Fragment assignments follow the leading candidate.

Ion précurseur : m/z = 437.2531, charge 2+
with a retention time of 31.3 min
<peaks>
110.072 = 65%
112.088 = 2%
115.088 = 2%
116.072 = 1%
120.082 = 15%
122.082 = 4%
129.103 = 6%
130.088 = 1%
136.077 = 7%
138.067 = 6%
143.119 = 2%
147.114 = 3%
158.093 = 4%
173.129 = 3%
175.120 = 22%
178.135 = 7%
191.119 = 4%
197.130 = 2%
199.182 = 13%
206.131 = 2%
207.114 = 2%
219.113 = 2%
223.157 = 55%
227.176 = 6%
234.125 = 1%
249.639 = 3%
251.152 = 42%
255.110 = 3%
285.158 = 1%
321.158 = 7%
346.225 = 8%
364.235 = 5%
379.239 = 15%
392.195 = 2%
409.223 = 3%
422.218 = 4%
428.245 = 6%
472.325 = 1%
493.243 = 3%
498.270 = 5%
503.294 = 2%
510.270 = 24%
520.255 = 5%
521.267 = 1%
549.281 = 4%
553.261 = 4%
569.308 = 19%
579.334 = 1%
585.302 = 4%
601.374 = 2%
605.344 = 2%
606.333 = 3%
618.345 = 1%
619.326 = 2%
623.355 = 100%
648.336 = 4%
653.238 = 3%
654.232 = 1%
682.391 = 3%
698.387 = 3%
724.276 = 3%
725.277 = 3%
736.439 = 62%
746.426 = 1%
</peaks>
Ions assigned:
110.072,imm H
112.088,imm R-NH3
136.077,imm Y
158.093,y1-NH3+
175.120,y1+
199.182,LI-CO internal
223.157,a2+
227.176,LI internal
251.152,b2+
321.158,y2-NH3+
346.225,b3-H2O+
364.235,b3+
392.195,y3-NH3+
409.223,y3+
428.245,p-H2O++
493.243,y4-NH3+
510.270,y4+
605.344,y5-H2O+
606.333,y5-NH3+
623.355,y5+
736.439,y6+
Proposed sequence: HLITAYR
ID confidence: confident
Intensity explained: 73%; Observed mass: 872.492 Da; Order not fixed by the main ion series: A5-Y6

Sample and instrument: The sample material stems from Homo sapiens. Fragmentation was done with HCD.